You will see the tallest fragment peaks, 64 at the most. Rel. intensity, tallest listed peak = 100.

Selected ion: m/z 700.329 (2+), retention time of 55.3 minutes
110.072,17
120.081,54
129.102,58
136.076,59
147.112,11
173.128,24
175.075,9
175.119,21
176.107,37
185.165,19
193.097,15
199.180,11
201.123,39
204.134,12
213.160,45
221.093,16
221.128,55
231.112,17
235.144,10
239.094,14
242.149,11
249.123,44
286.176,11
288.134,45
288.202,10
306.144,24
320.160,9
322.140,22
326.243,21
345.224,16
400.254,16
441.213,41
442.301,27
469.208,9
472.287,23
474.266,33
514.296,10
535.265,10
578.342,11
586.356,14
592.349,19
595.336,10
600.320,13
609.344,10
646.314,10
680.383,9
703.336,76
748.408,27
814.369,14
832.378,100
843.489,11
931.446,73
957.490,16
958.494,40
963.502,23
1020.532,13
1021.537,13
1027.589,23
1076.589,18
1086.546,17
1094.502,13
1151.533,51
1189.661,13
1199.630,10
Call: FTGYVEGGDEGLR
How sure: 0.99
Other possibilities: none in contention
Molecular formula: C61H90N16O22
Intensity explained: 53%
Bond coverage: 10 of 12
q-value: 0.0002
Precursor neutral mass: 1398.643 Da
Order not fixed by the main ion series: F1-T2, G8-D9
What each peak is: 175.119 -> y1; 288.202 -> y2; 345.224 -> y3; 474.266 -> y4; 646.314 -> y6; 703.336 -> y7; 832.378 -> y8; 931.446 -> y9; 1094.502 -> y10; 1151.533 -> y11; 249.123 -> b2; 306.144 -> b3; 469.208 -> b4; 814.369 -> y8-H2O; 231.112 -> b2-H2O; 288.134 -> b3-H2O; 221.128 -> a2; 441.213 -> a4; 193.097 -> int. GY-CO; 221.093 -> int. GY; 320.160 -> int. GYV; 322.140 -> int. TGY; 120.081 -> F immonium; 136.076 -> Y immonium

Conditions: The sample is from Phaffia rhodozyma. Recorded for this sample: strain: CBS 6938; genotype: wild type; material: cells; time: 12 h culture; extract: K-ε-GG ubiquitin remnant peptide enrichment. Proteins were proteolysed with trypsin. Instrument = Q Exactive HF-X; fragmentation = HCD.